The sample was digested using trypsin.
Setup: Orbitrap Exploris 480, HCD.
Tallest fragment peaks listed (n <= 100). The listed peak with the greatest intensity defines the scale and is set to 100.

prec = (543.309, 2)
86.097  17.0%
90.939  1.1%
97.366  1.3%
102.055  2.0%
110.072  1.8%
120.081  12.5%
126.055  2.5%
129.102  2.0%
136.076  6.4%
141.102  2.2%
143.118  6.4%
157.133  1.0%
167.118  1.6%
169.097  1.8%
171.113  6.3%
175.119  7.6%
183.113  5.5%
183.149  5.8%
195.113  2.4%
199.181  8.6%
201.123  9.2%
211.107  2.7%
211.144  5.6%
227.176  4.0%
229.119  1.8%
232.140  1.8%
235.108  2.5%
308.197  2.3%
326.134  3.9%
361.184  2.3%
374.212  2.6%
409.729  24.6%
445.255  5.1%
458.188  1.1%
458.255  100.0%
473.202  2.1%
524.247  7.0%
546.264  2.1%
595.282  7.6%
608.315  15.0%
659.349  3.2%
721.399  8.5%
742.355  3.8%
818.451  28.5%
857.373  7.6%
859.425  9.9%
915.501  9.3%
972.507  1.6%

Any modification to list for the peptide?
No, there is none to report.

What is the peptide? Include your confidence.
VAPPLYAAGAR
Posterior probability: 0.99

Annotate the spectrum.
86.097 is Imm-L/I, 136.076 is Imm-Y, 141.102 is int AP-CO, 143.118 is a2+, 167.118 is int PP-CO, 169.097 is int AP, 171.113 is b2+, 175.119 is y1+, 183.149 is int PL-CO, 195.113 is int PP, 211.144 is int PL, 235.108 is int YA, 308.197 is int PPL, 374.212 is y4+, 409.729 is y8++, 445.255 is y5+, 458.255 is y9++, 608.315 is y6+, 721.399 is y7+, 818.451 is y8+, 915.501 is y9+
Another precursor seems to contribute: EVDFAYADR, charge 2, m/z 543.25; its peaks: 229.119 is b2+, 361.184 is y3+, 524.247 is y4+, 595.282 is y5+, 742.355 is y6+, 857.373 is y7+